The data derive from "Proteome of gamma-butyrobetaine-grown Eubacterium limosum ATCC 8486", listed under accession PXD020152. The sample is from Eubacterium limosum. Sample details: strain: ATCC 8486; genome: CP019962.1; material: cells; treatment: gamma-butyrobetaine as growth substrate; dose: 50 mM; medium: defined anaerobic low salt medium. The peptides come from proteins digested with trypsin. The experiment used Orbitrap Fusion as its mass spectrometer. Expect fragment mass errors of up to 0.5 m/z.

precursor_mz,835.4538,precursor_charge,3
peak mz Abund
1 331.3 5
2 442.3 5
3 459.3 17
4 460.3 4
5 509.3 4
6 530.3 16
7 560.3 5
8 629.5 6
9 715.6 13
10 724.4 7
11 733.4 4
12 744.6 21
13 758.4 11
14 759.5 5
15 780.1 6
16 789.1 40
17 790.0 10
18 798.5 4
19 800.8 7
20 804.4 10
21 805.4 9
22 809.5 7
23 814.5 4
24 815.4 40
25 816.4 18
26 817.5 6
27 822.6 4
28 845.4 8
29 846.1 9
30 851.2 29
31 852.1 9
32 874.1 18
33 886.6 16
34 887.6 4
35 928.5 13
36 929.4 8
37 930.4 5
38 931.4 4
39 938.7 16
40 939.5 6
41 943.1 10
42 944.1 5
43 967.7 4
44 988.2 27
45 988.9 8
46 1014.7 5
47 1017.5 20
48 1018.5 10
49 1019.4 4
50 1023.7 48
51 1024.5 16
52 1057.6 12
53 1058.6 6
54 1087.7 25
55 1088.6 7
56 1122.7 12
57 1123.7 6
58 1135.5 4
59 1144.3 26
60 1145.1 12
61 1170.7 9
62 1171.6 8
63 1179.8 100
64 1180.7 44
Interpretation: IFETEIAGRPFSVEIGEVAQLAK (99%)
Mods: none
Chemical formula: C114H182N28O35
Explained intensity: 75%
Bond coverage: 16 of 22
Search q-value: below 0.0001
Observed mass: 2503.340 Da
Ion assignments:
m/z 1179.8: b22^2+
m/z 1023.7: b19^2+
m/z 815.4: y8
m/z 789.1: b14^2+
m/z 851.2: y16^2+
m/z 988.2: b18^2+
m/z 1144.3: b21^2+
m/z 1087.7: b20^2+
m/z 744.6: y14^2+
m/z 1017.5: b9
m/z 874.1: b16^2+
m/z 816.4: y8 M+1
m/z 459.3: y4
m/z 886.6: y17^2+
m/z 530.3: y5
m/z 938.7: b17^2+
m/z 928.5: y9
m/z 715.6: b13-18^2+
m/z 1122.7: y21^2+
m/z 1057.6: y10
m/z 758.4: y7
m/z 1018.5: b9 M+1
m/z 943.1: y18^2+
m/z 804.4: b7
m/z 1170.7: b22-18^2+
m/z 929.4: y9 M+1
m/z 845.4: b15^2+
m/z 724.4: b13^2+
m/z 629.5: y6
m/z 1058.6: y10 M+1
m/z 331.3: y3
m/z 442.3: y4-17
m/z 759.5: y7 M+1
m/z 460.3: y4 M+1
m/z 509.3: b9^2+
m/z 822.6: y15^2+
m/z 798.5: y8-17
m/z 733.4: b6